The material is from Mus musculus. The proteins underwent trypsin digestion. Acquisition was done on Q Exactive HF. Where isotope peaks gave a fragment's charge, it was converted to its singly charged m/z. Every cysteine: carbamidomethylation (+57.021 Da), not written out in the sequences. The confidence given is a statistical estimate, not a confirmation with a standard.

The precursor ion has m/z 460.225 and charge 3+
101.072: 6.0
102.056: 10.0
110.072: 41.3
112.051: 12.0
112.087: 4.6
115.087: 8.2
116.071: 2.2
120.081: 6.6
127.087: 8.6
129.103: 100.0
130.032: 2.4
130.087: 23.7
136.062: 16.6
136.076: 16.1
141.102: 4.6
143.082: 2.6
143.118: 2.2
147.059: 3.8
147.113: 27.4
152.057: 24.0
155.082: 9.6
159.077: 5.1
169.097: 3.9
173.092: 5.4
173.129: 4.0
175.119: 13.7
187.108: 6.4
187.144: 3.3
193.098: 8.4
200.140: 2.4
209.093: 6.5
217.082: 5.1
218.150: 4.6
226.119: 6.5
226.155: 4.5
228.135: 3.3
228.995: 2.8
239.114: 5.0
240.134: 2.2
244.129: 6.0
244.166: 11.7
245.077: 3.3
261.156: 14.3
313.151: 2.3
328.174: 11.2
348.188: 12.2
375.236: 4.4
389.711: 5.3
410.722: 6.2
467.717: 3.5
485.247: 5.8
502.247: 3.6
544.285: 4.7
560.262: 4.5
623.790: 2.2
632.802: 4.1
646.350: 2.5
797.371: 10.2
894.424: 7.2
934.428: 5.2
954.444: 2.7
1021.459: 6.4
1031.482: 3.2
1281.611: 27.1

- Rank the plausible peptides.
  PGGGRPGWEHSNK
Conf.: 99%
Runners-up: none close

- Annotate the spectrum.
  - 147.113: y1
- 261.156: y2
- 348.188: y3
- 485.247: y4
- 954.444: y8
- 1281.611: y12
- 155.082: b2
- 894.424: b9
- 1031.482: b10
- 129.103: y1-H2O
- 130.087: y1-NH3
- 244.129: y2-NH3
- 632.802: y12-NH3²⁺
- 127.087: a2
- 328.174: int(GGGR)
- 102.056: immonium E
- 110.072: immonium H
- 112.087: immonium R-NH3

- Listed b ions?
  b2, b9 and b10.

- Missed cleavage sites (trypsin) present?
  The peptide contains none.

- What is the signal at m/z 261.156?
  The ion y2 gives the peak at m/z 261.156; it corresponds to the last 2 residues (NK), charge 1+.

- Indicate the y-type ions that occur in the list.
  y1, y2, y3, y4, y8 and y12.